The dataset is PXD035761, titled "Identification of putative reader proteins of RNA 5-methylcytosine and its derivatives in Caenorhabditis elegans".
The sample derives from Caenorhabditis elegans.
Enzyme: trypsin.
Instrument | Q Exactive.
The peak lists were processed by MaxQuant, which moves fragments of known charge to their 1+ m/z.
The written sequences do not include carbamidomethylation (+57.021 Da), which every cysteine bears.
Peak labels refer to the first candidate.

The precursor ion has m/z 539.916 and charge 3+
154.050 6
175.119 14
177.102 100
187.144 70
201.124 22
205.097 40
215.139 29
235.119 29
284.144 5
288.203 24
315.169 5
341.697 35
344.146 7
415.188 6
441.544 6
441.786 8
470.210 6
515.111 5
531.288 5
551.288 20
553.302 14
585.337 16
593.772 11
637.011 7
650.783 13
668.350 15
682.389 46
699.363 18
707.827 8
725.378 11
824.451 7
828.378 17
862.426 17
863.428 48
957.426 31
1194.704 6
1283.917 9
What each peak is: 175.119 = y(1), 288.203 = y(2), 531.288 = y(4), 668.350 = y(5), 828.378 = y(6), 957.426 = y(7), 650.783 = y(10)^2, 205.097 = b(2), 470.210 = y(7)-H2O^2, 177.102 = a(2), 344.146 = int(LDD)
ID: GFLDDIECHNELR, confident, 99%
Modifications: only the fixed ones
Chemical formula: C68H104N20O24S
Theoretical neutral mass: 1616.7253 Da
Intensity explained: 37%
Precursor neutral mass: 1616.726 Da
Order not shown by the fragments: G1-F2, D4-I6, N10-E11